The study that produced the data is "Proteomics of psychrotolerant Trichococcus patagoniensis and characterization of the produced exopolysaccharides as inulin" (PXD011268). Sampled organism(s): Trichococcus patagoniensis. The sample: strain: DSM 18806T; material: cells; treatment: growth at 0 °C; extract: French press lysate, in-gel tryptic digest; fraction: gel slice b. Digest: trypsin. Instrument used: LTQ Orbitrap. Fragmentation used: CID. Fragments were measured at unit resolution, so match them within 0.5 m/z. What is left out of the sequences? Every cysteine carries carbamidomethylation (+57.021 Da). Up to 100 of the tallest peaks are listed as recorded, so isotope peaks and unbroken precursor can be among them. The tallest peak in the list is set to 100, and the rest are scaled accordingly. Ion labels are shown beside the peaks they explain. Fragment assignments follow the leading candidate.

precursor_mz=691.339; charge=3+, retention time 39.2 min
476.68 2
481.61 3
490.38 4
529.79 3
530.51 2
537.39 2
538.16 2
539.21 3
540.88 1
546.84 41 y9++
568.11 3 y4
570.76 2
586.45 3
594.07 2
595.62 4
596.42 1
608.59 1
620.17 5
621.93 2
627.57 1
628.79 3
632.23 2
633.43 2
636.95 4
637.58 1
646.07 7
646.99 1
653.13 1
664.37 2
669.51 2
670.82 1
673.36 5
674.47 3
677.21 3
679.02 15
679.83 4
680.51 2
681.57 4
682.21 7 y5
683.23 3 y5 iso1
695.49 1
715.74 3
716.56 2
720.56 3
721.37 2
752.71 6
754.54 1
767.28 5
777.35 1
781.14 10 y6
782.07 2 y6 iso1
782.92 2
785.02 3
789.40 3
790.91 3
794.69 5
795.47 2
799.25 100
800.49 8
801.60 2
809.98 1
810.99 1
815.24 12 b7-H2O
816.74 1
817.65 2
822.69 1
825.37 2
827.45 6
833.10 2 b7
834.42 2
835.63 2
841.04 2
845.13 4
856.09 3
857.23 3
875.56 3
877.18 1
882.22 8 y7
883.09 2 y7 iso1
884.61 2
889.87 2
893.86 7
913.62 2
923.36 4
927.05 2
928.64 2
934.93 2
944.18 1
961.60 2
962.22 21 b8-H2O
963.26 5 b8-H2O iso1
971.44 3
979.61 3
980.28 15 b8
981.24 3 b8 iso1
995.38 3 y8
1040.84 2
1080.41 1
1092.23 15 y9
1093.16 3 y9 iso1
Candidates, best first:
1) EPKDTDFFPLTVNYEEK [0.99]
Monoisotopic mass: 2070.9786 Da | Explained intensity: 32% | Bond coverage: 7 of 16 | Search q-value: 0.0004 | Protein match: Polyribonucleotide nucleotidyltransferase (pnp, A0A2T5IRH4) | Position in protein: 49-65 | Protein's organism: Trichococcus patagoniensis | Precursor neutral mass: 2070.995 Da | Order taken from the database: E1-F7, Y14-K17